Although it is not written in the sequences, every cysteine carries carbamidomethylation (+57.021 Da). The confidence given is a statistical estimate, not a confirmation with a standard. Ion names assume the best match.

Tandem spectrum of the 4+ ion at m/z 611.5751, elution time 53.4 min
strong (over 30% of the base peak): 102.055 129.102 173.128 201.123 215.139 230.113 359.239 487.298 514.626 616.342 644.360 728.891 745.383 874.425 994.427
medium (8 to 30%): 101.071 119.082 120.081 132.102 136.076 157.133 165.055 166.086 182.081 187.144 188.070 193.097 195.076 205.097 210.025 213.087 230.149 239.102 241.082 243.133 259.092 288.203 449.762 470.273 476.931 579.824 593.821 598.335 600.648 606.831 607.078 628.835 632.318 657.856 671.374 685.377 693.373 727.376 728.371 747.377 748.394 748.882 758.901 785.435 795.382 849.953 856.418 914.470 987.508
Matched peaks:
173.128,a2
745.383,y6
616.342,y5
874.425,y7
487.298,y4
644.360,b6
359.239,y3
728.891,b13^2
201.123,b2
215.139,internal LT
102.055,imm. E
187.144,internal LT-CO
607.078,parent-H2O^4
987.508,y8
856.418,y7-H2O
230.149,internal TK
600.648,y15^3
785.435,b14^2
288.203,y2
727.376,y6-H2O
849.953,b15^2
241.082,internal EE-H2O
132.102,y1
693.373,b12^2
748.394,y19^3
657.856,b11^2
243.133,internal LE
598.335,y5-H2O
593.821,b10^2
101.071,imm. Q
914.470,b16^2
470.273,y4-NH3
748.882,y13-H2O^2
259.092,internal EE
Proposed peptides:
1) SLTKVDEREKQAALEEEQARL: confident, 99%
Elemental formula: C102H175N31O38
Stretches of unproven order: S1-L2, T3-D6, E7-K10

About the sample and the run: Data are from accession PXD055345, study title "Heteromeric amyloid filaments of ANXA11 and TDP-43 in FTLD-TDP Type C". Biological source: Homo sapiens. Proteolysis was carried out with chymotrypsin. The instrument was Q Exactive Plus, and the fragmentation method was HCD.